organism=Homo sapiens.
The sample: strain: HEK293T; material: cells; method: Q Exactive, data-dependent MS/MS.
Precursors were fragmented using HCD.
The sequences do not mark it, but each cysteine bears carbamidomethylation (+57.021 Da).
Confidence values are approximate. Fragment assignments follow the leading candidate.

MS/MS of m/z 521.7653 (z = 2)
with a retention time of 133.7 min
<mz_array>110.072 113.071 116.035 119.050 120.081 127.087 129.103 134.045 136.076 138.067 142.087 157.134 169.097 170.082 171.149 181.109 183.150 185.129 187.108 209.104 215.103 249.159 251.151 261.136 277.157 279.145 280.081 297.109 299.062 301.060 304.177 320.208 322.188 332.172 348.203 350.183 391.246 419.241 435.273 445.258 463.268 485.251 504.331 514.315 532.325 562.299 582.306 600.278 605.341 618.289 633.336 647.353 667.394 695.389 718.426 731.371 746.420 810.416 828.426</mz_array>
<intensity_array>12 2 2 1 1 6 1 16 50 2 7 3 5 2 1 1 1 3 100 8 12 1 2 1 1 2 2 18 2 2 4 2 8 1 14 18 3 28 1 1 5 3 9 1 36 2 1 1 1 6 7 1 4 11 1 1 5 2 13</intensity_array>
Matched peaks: y1+ +D = 134.045; y2+ +Y = 297.109; y5+ +HAL = 618.289; y6+ +L = 731.371; y7+ +P = 828.426; b2+ +DV = 215.103; b5+ +PLH = 562.299; b6+ +A = 633.336; b7+ +L = 746.420; y1-H2O+ = 116.035; y5-H2O+ = 600.278; y7-H2O+ = 810.416; a2+ = 187.108; a6+ = 605.341; a7+ = 718.426; int AL-CO = 157.134; int HA-CO = 181.109; int AL = 185.129; int HA = 209.104; int LY-CO = 249.159; int LH = 251.151; int LY = 277.157; int LHA = 322.188; int PLH = 348.203; int PLHA = 419.241; int LHAL = 435.273; int HALY = 485.251; int PLHAL = 532.325; int PLHALY = 695.389; imm(H) = 110.072; imm(Y) = 136.076
Possible sequences:
  DVPLHALYD (confidence 0.99)
Molecular formula: C48H71N11O15 | Monoisotopic mass: 1041.5131 Da | Precursor error: +2.8 ppm | Bonds covered: 7 of 8 | Organism: Homo sapiens | Observed mass: 1041.516 Da